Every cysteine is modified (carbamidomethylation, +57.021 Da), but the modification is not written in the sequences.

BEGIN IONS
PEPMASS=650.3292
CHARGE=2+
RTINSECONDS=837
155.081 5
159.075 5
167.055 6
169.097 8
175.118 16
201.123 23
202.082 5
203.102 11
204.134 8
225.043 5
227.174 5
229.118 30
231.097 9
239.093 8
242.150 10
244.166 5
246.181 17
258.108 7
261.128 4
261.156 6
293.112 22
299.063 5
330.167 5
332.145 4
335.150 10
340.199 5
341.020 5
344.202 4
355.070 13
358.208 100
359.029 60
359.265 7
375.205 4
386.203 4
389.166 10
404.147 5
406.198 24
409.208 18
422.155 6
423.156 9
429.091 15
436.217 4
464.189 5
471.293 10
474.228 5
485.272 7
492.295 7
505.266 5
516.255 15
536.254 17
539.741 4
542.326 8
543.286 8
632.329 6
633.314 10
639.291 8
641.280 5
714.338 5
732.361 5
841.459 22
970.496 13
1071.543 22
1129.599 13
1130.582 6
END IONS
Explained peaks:
y2: 204.134
y3: 261.156
y4: 358.208
y5: 471.293
y6: 542.326
y9: 841.459
y10: 970.496
y11: 1071.543
b2: 229.118
b3: 330.167
y4-H2O: 340.199
a2: 201.123
Sequence: VETEGNQAIPGGK
P(correct): 0.99
Modified residues: none | Molecular formula: C54H90N16O21 | Monoisotopic mass: 1298.6466 Da | Intensity explained: 34% | Backbone bonds with an ion: 8 of 12 | Source protein: leucine--tRNA ligase (LOC107788946, A0A1S3ZPJ9) | Measured neutral mass: 1298.644 Da | Order taken from the database: V1-E2, G5-Q7, G12-K13

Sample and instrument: The sample material stems from Nicotiana benthamiana. Sample conditions: material: leaf; treatment: biotin labelling; time: 2 h; extract: streptavidin enrichment of biotinylated proteins. Proteolytic enzyme: trypsin. Tandem mass spectra were obtained on Q Exactive by means of HCD fragmentation.